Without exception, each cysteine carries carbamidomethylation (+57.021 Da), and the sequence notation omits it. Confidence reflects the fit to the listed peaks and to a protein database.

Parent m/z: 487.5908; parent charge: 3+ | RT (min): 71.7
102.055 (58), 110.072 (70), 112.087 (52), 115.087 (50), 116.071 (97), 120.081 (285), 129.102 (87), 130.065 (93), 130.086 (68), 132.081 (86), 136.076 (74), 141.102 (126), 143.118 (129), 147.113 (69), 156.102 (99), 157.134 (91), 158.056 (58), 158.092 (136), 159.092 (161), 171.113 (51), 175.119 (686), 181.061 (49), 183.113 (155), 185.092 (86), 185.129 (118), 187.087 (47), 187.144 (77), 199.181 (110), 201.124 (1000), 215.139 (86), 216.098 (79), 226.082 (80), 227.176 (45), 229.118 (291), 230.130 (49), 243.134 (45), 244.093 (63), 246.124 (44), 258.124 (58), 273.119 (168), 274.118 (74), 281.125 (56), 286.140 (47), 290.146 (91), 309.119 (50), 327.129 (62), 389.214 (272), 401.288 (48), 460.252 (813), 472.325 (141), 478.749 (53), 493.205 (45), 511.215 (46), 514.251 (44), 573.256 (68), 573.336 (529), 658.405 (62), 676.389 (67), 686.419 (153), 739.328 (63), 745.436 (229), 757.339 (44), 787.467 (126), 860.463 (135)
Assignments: y(1) +R at 175.119, y(2) +D at 290.146, y(3) +V at 389.214, y(4) +A at 460.252, y(5) +I at 573.336, y(6) +L at 686.419, y(7) +T at 787.467, b(2) +DI at 229.118, b(5) +ENT at 573.256, y(1)-NH3 at 158.092, y(2)-NH3 at 273.119, b(7)-H2O at 757.339, a(2) at 201.124, int AV-CO at 143.118, int IA-CO at 157.134, int AV at 171.113, int IA at 185.129, int TL-CO at 187.144, int LI-CO at 199.181, int TL at 215.139, int NT at 216.098, int EN-H2O at 226.082, int LI at 227.176, int IE at 243.134, int EN at 244.093, int AVD at 286.140, imm(E) at 102.055, imm(R-NH3) at 112.087
Best match: DIENTTTLIAVDR 99%
Formula: C61H105N17O24
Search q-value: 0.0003
From protein: Cytosol aminopeptidase domain-containing protein (Bma-lap-2, A0A4E9FSX9)
Protein's organism: Brugia malayi
Neutral mass: 1459.751 Da
Order not shown by the fragments: D1-I2, E3-T5

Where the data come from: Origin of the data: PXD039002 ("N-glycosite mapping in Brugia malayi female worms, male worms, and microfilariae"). The specimen is from Brugia malayi. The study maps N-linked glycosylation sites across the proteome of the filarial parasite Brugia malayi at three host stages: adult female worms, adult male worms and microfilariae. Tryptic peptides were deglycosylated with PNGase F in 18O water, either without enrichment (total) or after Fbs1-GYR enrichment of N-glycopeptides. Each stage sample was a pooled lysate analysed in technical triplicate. Digestion of the proteins employed trypsin. The spectra come from Q Exactive, and fragmentation was by HCD.